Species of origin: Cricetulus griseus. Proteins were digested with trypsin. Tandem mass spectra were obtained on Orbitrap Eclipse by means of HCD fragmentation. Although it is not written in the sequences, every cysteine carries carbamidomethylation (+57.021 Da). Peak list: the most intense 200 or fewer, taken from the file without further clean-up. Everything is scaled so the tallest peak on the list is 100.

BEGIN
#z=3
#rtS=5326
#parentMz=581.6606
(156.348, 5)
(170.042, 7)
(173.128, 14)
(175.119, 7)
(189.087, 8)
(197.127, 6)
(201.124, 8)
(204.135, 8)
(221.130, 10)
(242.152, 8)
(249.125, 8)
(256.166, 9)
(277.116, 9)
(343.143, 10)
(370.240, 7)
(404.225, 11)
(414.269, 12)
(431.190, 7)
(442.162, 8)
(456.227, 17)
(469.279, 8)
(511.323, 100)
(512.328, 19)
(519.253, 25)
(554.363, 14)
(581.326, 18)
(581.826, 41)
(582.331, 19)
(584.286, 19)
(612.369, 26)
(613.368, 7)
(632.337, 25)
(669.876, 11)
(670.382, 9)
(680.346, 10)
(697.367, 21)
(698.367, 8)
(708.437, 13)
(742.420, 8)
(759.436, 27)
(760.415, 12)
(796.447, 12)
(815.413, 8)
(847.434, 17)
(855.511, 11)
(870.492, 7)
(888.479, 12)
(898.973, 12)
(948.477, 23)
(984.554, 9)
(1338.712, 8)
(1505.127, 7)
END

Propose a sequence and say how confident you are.
LKQIAPGFEFTPPLGK (90%)

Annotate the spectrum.
y2 at 204.135 | y5 2+ at 256.166 | int. FE at 277.116 | b3 at 370.240 | y4 at 414.269 | int. PGFE at 431.190 | y5 at 511.323 | y5 isotope at 512.328 | b5 at 554.363 | y6 at 612.369 | y6 isotope at 613.368 | b7 at 708.437 | y7-NH3 at 742.420 | y7 at 759.436 | b8 at 855.511 | y8 at 888.479 | b9 at 984.554

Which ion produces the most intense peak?
Peak m/z 511.323 -> y5: the last 5 residues (PPLGK), charge 1+.